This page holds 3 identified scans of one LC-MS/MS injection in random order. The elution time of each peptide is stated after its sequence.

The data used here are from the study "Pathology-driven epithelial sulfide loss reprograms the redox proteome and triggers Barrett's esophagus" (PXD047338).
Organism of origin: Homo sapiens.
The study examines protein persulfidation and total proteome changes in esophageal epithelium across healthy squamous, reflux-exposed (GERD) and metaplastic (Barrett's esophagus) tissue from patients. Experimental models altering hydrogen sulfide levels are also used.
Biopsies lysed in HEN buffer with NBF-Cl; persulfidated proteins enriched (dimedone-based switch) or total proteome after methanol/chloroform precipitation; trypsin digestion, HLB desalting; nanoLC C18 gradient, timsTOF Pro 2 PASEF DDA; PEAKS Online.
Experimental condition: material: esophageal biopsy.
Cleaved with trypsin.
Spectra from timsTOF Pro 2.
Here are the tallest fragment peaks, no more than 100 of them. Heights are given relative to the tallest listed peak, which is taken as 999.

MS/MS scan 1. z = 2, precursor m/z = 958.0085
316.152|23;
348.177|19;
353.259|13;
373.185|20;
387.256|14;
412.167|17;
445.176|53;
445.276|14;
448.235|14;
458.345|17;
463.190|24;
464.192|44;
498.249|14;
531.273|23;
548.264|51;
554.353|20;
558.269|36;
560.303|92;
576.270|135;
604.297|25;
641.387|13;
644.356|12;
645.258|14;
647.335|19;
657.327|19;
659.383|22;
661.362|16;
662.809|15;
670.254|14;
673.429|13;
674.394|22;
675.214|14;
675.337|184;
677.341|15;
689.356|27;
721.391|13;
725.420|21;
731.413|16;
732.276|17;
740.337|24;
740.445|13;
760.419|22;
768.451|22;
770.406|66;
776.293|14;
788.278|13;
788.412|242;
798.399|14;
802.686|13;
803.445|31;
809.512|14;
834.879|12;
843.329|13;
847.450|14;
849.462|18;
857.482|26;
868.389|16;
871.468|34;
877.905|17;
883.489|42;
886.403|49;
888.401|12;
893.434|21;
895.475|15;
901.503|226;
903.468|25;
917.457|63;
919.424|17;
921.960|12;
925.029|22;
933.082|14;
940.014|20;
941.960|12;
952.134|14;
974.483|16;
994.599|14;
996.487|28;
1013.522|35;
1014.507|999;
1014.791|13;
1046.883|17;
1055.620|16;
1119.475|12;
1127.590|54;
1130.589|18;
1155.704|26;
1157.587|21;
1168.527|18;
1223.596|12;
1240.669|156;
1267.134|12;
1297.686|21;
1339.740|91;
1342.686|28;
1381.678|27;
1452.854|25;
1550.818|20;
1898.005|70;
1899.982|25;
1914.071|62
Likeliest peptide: DLSM[Oxidation]IVLLPN[Deamidated]EIDGLQK, fairly confident, 95%
Fragment annotation: 316.152 = b3 | 445.176 = b4-H2O | 445.276 = y4 | 463.190 = b4 | 560.303 = y5 | 576.270 = b5 | 657.327 = b6-H2O | 661.362 = y12-H2O²⁺ | 675.337 = b6 | 770.406 = b7-H2O | 788.412 = b7 | 883.489 = b8-H2O | 901.503 = b8 | 917.457 = y8 | 996.487 = y9-H2O | 1014.507 = y9 | 1127.590 = y10 | 1240.669 = y11 | 1339.740 = y12
RT: 118.1 min

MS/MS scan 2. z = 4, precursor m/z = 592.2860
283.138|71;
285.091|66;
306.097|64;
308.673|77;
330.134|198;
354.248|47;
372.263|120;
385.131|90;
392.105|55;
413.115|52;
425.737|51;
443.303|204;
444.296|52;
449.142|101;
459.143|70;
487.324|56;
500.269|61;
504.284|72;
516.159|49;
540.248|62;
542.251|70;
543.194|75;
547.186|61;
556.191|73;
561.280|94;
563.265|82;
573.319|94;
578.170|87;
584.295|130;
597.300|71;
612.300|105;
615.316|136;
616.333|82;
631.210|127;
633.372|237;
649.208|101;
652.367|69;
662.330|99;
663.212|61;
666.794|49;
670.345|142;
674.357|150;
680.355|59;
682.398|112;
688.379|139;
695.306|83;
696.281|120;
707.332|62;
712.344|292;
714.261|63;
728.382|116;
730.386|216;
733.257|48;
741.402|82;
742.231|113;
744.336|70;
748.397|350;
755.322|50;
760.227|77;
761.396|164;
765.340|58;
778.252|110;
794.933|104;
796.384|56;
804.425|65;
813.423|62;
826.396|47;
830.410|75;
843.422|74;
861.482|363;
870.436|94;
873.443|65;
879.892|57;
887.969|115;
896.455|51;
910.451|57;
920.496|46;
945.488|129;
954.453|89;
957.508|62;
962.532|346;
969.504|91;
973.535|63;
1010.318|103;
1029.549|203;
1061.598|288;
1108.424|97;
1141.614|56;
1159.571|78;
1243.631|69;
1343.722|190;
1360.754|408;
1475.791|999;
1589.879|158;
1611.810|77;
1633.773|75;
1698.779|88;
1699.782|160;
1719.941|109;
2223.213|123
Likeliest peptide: EAM[Oxidation]EDGEIDGNKVTLDW[Trp->Kynurenin]AKPK, fairly confident, 90%
Fragment annotation: 308.673 = y5-NH3²⁺ | 354.248 = y3-H2O | 372.263 = y3 | 443.303 = y4 | 573.319 = y15³⁺ | 616.333 = y5-NH3 | 631.210 = b6-H2O | 633.372 = y5 | 649.208 = b6 | 652.367 = y11²⁺ | 714.261 = b7-CH4SO | 730.386 = y6-H2O | 748.397 = y6 | 778.252 = b7 | 794.933 = y14²⁺ | 861.482 = y7 | 887.969 = y16²⁺ | 945.488 = y17²⁺ | 962.532 = y8 | 1061.598 = y9 | 1343.722 = y12-NH3 | 1360.754 = y12 | 1475.791 = y13
RT: 57.9 min

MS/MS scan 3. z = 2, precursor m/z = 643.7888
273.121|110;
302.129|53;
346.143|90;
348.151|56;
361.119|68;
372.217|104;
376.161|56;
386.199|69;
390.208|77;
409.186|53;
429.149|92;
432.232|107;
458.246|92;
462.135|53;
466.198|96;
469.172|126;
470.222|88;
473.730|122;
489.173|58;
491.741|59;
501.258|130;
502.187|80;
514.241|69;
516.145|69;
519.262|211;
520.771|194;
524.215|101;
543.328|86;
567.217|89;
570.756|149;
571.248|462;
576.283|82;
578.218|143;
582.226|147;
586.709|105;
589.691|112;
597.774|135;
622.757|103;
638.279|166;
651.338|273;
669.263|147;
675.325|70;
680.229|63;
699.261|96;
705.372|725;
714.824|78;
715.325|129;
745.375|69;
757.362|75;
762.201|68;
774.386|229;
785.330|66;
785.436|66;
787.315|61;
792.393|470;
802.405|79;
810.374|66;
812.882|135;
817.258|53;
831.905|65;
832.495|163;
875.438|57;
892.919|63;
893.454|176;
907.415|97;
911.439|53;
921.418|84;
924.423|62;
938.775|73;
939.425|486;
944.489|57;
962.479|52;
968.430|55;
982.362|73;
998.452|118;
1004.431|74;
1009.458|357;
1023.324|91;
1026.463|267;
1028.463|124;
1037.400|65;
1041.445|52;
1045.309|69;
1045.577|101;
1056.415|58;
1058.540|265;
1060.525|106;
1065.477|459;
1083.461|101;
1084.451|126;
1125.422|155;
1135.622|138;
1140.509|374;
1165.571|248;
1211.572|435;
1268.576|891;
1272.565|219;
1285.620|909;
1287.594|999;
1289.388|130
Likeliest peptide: RGAFSSVSM[Oxidation]SGGAG, confident, 99%
Fragment annotation: 348.151 = y5 | 432.232 = b4 | 470.222 = b9²⁺ | 501.258 = b5-H2O | 519.262 = b5 | 570.756 = b12²⁺ | 582.226 = y7 | 597.774 = b13-NH3²⁺ | 705.372 = b7 | 774.386 = b8-H2O | 792.393 = b8 | 875.438 = b9-CH4SO | 911.439 = a9 | 921.418 = b9-H2O | 939.425 = b9 | 1009.458 = b10-NH3 | 1026.463 = b10 | 1065.477 = b11-H2O | 1140.509 = b12
RT: 24.7 min